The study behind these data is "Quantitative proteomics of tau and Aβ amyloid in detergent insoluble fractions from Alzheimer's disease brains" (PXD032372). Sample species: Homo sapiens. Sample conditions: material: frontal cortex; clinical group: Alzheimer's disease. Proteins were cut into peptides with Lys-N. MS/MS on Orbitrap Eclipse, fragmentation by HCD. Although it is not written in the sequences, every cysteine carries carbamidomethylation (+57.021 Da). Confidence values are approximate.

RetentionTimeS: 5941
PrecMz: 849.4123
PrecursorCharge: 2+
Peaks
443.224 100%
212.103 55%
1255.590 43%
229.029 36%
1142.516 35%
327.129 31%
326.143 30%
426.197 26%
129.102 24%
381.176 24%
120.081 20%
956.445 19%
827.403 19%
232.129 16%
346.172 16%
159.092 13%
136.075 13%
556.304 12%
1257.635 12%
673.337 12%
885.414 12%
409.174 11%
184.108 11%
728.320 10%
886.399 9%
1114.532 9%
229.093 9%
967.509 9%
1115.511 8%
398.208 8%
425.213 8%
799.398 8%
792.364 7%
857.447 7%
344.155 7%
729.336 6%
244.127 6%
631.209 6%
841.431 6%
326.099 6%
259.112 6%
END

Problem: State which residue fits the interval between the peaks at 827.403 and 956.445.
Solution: Subtraction gives 129.042, which matches the residue mass of glutamate (E) (129.043).

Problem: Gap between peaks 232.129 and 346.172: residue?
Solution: Subtraction gives 114.043, which matches the residue mass of asparagine (N) (114.043).

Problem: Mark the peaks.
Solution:
| m/z | ion |
|---|---|
| 120.081 | F immonium |
| 136.075 | Y immonium |
| 159.092 | W immonium |
| 184.108 | int. PN-CO |
| 212.103 | int. PN |
| 229.093 | int. NN |
| 232.129 | y2 |
| 244.127 | b2 |
| 346.172 | y3 |
| 425.213 | y4-H2O |
| 426.197 | y4-NH3 |
| 443.224 | y4 |
| 556.304 | y5 |
| 728.320 | b6 |
| 799.398 | a7 |
| 827.403 | b7 |
| 956.445 | b8 |
| 1142.516 | b9 |
| 1255.590 | b10 |

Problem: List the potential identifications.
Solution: KN[+0.9840]SSYFVEWIPNNV
Match confidence: 98%

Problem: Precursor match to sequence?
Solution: The expected m/z is 849.4121, making the error +0.2 ppm.

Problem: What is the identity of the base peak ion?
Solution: The signal at m/z 443.224 is annotated y4: the last 4 residues (PNNV), charge 1+.

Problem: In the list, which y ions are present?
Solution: y2, y3, y4 and y5.